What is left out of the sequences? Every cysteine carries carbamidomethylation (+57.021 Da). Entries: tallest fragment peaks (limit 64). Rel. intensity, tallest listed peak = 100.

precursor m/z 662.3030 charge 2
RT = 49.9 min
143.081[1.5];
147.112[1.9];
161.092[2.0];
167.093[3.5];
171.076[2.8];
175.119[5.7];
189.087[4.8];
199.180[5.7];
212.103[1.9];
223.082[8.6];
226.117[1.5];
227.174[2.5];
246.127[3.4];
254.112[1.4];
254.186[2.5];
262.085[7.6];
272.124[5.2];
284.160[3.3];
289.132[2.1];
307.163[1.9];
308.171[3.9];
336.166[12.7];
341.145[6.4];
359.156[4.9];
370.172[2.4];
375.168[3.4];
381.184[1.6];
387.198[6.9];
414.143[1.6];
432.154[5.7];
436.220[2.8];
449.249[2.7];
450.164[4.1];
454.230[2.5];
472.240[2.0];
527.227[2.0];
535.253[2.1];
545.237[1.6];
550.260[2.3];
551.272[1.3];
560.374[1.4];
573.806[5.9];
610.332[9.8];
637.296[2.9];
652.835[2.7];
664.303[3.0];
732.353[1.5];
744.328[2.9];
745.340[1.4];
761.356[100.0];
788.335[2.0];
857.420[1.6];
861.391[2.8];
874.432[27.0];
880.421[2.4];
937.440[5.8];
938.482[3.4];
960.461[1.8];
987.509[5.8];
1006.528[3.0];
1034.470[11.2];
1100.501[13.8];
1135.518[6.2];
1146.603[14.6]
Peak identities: [(161.092, "a2"), (171.076, "b2-H2O"), (175.119, "y1"), (189.087, "b2"), (212.103, "PN internal"), (262.085, "TC internal"), (272.124, "b3-H2O"), (370.172, "y3-NH3"), (375.168, "TCI internal"), (381.184, "y6^2+"), (387.198, "y3"), (432.154, "b4-H2O"), (450.164, "b4"), (545.237, "b5-H2O"), (550.260, "y4"), (664.303, "y5"), (744.328, "y6-NH3"), (761.356, "y6"), (857.420, "y7-NH3"), (874.432, "y7"), (1135.518, "y9")]
Interpretation: STTCIPNYPDR
Conf.: firm, 99%
Competing matches: none
Modified residues: only the fixed ones
Molecular formula: C55H86N16O20S
Precursor mass error: -0.8 ppm
Matched intensity: 53%
Bonds covered: 7 of 10
Protein: Phosducin-like protein 3 (PDCL3, Q9H2J4)
Protein positions: 151-161
Measured neutral mass: 1322.591 Da
Order not fixed by the main ion series: S1-T2, T3-C4, P9-D10

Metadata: Derived from Homo sapiens. Experimental condition: strain: NB4; material: cells; medium: RPMI-1640; method: label-free nanoLC-MS/MS, Q Exactive, Top10 HCD. For these spectra the fragmentation method was HCD.